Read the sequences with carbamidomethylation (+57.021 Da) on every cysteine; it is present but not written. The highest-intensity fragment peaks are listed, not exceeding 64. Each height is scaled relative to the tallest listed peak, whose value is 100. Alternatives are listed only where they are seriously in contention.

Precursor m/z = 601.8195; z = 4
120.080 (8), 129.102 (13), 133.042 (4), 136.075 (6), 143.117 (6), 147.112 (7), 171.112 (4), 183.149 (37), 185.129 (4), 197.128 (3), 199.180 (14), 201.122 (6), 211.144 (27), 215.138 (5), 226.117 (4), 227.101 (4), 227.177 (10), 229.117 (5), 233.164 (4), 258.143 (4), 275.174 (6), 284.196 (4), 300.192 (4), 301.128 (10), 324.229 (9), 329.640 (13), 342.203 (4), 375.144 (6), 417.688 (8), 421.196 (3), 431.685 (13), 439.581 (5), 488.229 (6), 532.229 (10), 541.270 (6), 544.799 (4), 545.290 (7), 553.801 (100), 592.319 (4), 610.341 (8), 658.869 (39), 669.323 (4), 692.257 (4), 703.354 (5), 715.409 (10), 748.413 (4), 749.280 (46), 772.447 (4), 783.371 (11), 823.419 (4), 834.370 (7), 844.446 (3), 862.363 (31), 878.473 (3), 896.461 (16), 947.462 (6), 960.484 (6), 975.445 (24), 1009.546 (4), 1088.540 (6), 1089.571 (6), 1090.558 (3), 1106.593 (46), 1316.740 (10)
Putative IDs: {"RCSQCGILLPLPILNQHQEK": 0.99}
Modified residues: only the fixed ones
Chemical formula: C103H174N32O30S2
Monoisotopic mass: 2403.2515 Da
Precursor mass error: -1.1 ppm
Bonds covered: 14 of 19
Ions assigned: 129.102 (y1-H2O); 133.042 (immonium C(cam)); 143.117 (internal-GI-CO); 147.112 (y1); 171.112 (internal-GI); 183.149 (internal-LP-CO); 199.180 (internal-IL-CO); 211.144 (internal-LP); 227.177 (internal-IL); 258.143 (y2-H2O); 284.196 (internal-GIL); 324.229 (internal-LLP); 375.144 (b6 2+); 431.685 (b7 2+); 439.581 (y11 3+); 488.229 (b8 2+); 532.229 (b4); 541.270 (y4); 544.799 (y9-H2O 2+); 545.290 (y9-NH3 2+); 553.801 (y9 2+); 610.341 (y10 2+); 658.869 (y11 2+); 669.323 (y5); 692.257 (b5); 715.409 (y12 2+); 749.280 (b6); 783.371 (y6); 834.370 (a7); 862.363 (b7); 896.461 (y7); 975.445 (b8); 1009.546 (y8); 1088.540 (b9); 1089.571 (y9-NH3); 1106.593 (y9); 1316.740 (y11)

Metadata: Recorded for this sample: run type: standard. Fragmentation by HCD. No biological sample was used; the peptides were synthesised.